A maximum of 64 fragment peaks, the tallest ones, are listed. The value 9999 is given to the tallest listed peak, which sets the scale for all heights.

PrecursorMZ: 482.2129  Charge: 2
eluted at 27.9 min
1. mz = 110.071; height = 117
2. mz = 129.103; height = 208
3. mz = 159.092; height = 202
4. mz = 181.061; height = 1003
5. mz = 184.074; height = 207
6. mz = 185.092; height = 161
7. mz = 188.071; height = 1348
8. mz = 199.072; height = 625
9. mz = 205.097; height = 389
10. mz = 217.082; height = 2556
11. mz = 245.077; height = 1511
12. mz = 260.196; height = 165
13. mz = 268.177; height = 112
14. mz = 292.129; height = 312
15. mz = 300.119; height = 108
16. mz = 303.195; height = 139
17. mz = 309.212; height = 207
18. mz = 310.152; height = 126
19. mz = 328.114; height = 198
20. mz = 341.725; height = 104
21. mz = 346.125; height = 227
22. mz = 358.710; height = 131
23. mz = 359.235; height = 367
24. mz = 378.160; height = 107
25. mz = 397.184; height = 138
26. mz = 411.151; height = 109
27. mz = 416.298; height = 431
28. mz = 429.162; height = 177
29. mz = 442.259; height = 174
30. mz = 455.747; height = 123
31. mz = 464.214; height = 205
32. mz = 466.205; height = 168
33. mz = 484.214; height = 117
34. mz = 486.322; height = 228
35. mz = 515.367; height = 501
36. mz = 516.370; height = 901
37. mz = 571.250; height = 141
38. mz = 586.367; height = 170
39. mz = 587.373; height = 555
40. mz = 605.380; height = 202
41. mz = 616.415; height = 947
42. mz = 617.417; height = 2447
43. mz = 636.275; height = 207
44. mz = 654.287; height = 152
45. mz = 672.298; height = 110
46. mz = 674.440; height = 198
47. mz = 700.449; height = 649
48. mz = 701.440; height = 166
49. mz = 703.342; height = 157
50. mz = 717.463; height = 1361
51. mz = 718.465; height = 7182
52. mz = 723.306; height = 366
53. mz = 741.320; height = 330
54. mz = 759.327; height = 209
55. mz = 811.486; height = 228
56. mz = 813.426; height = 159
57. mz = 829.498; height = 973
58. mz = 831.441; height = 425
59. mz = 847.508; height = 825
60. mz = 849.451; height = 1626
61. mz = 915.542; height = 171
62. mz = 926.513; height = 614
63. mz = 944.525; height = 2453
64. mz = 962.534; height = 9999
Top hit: ATHSSSTSW 90%
Elemental formula: C40H58N12O16; Calculated monoisotopic mass: 962.4094 Da; Mass error: +1.9 ppm; Share of listed intensity explained: 5%; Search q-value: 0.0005; Residues whose order the peaks leave open: A1-H3
Ion assignments:
* 110.071 = imm(H)
* 159.092 = imm(W)
* 205.097 = y1+
* 292.129 = y2+
* 310.152 = b3+
* 397.184 = b4+
* 466.205 = b5-H2O+
* 484.214 = b5+
* 571.250 = b6+
* 654.287 = b7-H2O+
* 672.298 = b7+
* 741.320 = b8-H2O+
* 759.327 = b8+
Further peaks fit a co-eluting peptide: DETTVRKL (2+, m/z 481.27): b2+ 245.077, y2+ 260.196, b3+ 346.125, y3+ 416.298, y4+ 515.367, y5+ 616.415, y6+ 717.463

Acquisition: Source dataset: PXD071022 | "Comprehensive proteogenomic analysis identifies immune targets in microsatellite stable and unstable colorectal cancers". The specimen is from Homo sapiens. Recorded for this sample: material: primary tumor tissue (large intestine); clinical group: colorectal adenocarcinoma; extract: HLA class I peptides (W6/32 immunoprecipitation). No protease was added before measurement. These spectra were measured on Orbitrap Ascend.